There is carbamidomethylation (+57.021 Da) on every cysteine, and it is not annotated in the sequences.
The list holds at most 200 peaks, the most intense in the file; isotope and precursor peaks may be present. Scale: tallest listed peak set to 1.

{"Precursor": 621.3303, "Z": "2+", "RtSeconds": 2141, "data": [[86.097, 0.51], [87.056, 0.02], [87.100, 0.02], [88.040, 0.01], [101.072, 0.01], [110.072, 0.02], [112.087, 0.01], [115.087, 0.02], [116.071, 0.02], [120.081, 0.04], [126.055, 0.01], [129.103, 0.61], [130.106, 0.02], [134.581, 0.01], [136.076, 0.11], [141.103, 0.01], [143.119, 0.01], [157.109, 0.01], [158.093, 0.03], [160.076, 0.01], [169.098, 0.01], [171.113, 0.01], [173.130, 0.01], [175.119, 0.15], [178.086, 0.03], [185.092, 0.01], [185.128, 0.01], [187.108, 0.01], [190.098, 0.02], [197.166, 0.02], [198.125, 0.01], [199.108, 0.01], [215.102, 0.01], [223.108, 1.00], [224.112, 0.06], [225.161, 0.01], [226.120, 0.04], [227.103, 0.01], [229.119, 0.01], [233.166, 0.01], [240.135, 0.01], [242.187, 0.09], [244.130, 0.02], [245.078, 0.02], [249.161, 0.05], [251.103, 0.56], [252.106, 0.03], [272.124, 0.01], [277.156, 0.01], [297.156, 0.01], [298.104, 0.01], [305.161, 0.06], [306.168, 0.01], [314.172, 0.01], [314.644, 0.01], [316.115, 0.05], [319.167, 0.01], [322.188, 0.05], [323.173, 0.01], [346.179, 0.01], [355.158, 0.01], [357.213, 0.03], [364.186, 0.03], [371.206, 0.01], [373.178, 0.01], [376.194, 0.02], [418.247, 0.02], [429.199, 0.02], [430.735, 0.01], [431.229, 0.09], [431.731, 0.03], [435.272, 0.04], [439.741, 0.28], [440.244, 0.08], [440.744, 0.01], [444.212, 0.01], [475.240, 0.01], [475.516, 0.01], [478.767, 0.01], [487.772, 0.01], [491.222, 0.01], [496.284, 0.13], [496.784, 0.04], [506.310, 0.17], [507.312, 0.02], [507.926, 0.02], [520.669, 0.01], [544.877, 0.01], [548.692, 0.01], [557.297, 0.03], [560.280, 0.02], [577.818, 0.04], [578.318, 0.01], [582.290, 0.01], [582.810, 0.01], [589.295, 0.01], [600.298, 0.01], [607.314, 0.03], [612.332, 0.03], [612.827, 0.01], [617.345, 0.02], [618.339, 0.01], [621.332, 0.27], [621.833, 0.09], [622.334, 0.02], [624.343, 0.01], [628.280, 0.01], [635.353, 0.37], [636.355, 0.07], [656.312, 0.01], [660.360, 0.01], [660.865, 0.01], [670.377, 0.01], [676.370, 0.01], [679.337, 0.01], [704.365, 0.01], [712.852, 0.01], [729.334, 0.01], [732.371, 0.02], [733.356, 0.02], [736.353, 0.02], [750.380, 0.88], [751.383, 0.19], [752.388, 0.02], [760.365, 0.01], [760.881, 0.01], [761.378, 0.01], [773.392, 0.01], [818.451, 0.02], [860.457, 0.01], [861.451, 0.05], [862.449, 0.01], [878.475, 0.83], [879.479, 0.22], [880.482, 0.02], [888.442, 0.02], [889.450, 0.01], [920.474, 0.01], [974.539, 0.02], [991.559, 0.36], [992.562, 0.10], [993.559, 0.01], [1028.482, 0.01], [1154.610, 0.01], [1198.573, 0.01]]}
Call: SYIKDEALFR (confidence 99%)
Chemical formula: C57H88N14O17 | Theoretical neutral mass: 1240.6452 Da | Mass error: +0.7 ppm | Bonds covered: 9 of 9 | Precursor neutral mass: 1240.646 Da
Fragment assignments:
86.097,Imm-L/I
87.100,Imm-L/I isotope
88.040,Imm-D
112.087,Imm-R-NH3
120.081,Imm-F
136.076,Imm-Y
157.109,y(1)-H2O
158.093,y(1)-NH3
175.119,y(1)
185.128,int. AL
223.108,a(2)
224.112,a(2) isotope
242.187,int. IK
244.130,int. KD
245.078,int. DE
249.161,int. YI-CO
251.103,b(2)
252.106,b(2) isotope
277.156,int. YI
298.104,int. DEA-H2O
305.161,y(2)-NH3
306.168,y(2)-NH3 isotope
314.172,int. EAL
316.115,int. DEA
322.188,y(2)
346.179,b(3)-H2O
357.213,int. IKD
364.186,b(3)
418.247,y(3)-NH3
429.199,int. DEAL
430.735,y(7)-H2O++
431.229,y(7)-NH3++
431.731,y(7)-NH3++ isotope
435.272,y(3)
439.741,y(7)++
440.244,y(7)++ isotope
440.744,y(7)++ 2nd isotope
444.212,int. KDEA
487.772,y(8)-NH3++
496.284,y(8)++
496.784,y(8)++ isotope
506.310,y(4)
507.312,y(4) isotope
577.818,y(9)++
578.318,y(9)++ isotope
589.295,b(5)-H2O
607.314,b(5)
612.332,parent-H2O++
617.345,y(5)-H2O
621.332,parent++
621.833,parent++ isotope
622.334,parent++ 2nd isotope
635.353,y(5)
636.355,y(5) isotope
732.371,y(6)-H2O
733.356,y(6)-NH3
736.353,b(6)
750.380,y(6)
751.383,y(6) isotope
752.388,y(6) 2nd isotope
860.457,y(7)-H2O
861.451,y(7)-NH3
862.449,y(7)-NH3 isotope
878.475,y(7)
879.479,y(7) isotope
880.482,y(7) 2nd isotope
920.474,b(8)
974.539,y(8)-NH3
991.559,y(8)
992.562,y(8) isotope
993.559,y(8) 2nd isotope

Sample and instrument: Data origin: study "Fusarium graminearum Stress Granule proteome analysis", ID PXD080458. The material is from Fusarium graminearum. Sample conditions: extract: stress granule-enriched fraction. Proteins were cut into peptides with trypsin. Note that the instrument was Q Exactive.